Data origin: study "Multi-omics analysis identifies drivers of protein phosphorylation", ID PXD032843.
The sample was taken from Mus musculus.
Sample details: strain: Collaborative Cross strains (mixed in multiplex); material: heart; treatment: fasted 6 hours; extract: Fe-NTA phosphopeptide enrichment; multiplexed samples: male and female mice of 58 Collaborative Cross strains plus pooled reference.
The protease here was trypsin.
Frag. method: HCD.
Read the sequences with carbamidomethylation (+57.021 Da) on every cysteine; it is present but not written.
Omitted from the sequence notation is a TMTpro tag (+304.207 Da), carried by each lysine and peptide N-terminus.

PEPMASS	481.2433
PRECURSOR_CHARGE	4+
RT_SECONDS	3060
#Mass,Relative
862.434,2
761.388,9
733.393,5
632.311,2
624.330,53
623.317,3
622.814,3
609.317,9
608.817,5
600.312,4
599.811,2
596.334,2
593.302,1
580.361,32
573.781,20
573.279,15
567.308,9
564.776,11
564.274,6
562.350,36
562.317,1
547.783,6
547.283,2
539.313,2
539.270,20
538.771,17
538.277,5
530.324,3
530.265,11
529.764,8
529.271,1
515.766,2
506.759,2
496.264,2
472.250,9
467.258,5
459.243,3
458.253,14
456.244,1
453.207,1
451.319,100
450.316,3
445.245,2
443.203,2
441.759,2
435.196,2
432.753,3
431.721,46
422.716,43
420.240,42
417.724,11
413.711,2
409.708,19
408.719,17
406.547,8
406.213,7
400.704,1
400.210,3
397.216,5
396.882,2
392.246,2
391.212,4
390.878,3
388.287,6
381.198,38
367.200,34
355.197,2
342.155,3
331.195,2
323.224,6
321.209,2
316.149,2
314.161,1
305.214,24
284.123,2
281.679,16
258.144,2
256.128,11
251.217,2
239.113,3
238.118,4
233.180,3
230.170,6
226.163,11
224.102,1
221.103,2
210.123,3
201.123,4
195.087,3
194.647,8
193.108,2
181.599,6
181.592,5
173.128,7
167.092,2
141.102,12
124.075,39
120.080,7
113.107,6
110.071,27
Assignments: y1 +K (451.32), y1²⁺ (226.16), y2 +E (580.36), b1 +D (420.24), b2 +F (567.31), b3 +G (624.33), b4 +H (761.39), b4²⁺ (381.20), b5 +T (862.43), b5²⁺ (431.72), b7²⁺ +VD (538.77), y2-H2O (562.35), y2-H2O²⁺ (281.68), b5-H2O²⁺ (422.72), b6-H2O²⁺ (472.25), b7-H2O²⁺ (529.76), b8-H3PO4²⁺ (573.28), b9-H3PO4²⁺ (622.81), a1 (392.25), a2 (539.31), a3 (596.33), a4 (733.39), GH-CO internal (167.09), TV-CO internal (173.13), GH internal (195.09), TV internal (201.12), HT-H2O internal (221.10), HT internal (239.11), TVD internal (316.15), FGH internal (342.16), FGHT internal (443.20), HTVD internal (453.21), H immonium (110.07), F immonium (120.08), cleaved tag (305.21), b7²⁺ iso1 (539.27), b8-H3PO4²⁺ iso1 (573.78), b9-H3PO4²⁺ iso1 (623.32)
Assignment: DFGHTVDS(+79.97)VEK, probability 0.60 or DFGHT(+79.97)VDSVEK, probability 0.35
These differ only in where the modification sits.
Protein match: Spectrin beta chain, erythrocytic (Sptb, P15508)
Protein's organism: Mus musculus
Neutral mass: 1920.944 Da